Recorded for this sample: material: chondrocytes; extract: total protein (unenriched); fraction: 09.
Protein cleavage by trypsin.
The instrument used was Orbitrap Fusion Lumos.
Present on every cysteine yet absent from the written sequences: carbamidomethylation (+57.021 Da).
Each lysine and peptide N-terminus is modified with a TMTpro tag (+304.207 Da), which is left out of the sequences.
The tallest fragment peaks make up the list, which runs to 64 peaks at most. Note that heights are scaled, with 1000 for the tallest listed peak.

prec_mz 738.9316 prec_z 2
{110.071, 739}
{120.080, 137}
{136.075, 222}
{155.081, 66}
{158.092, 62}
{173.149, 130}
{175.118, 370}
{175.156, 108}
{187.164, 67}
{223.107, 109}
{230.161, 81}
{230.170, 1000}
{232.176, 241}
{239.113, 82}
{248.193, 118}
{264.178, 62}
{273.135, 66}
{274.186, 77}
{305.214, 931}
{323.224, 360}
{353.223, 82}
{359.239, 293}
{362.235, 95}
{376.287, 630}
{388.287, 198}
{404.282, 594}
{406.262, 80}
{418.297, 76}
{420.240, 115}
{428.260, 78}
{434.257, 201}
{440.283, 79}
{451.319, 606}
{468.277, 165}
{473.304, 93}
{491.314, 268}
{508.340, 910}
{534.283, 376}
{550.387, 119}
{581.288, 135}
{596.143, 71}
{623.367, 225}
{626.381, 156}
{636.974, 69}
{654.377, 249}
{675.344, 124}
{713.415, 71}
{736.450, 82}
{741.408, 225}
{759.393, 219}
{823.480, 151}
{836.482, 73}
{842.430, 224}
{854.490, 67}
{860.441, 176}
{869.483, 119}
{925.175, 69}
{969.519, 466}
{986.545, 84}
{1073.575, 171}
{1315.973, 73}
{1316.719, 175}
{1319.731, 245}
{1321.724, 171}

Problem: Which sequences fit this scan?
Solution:
#1 VSYSLN[+0.9840]GK	99%

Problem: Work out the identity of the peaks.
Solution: 305.21 (intact tag) | 508.34 (y2) | 376.29 (a1) | 451.32 (y1) | 404.28 (b1) | 969.52 (b6) | 491.31 (b2) | 654.38 (b3) | 741.41 (b4) | 623.37 (y3) | 136.08 (imm(Y)) | 1073.58 (y7) | 626.38 (a3) | 823.48 (y5) | 473.30 (b2-H2O) | 986.55 (y6) | 736.45 (y4) | 836.48 (b5-H2O) | 713.42 (a4) | 854.49 (b5)

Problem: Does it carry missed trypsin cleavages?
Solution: None were missed.

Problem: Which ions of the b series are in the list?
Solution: b1, b2, b3, b4, b5 and b6.

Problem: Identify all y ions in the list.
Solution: y1, y2, y3, y4, y5, y6 and y7.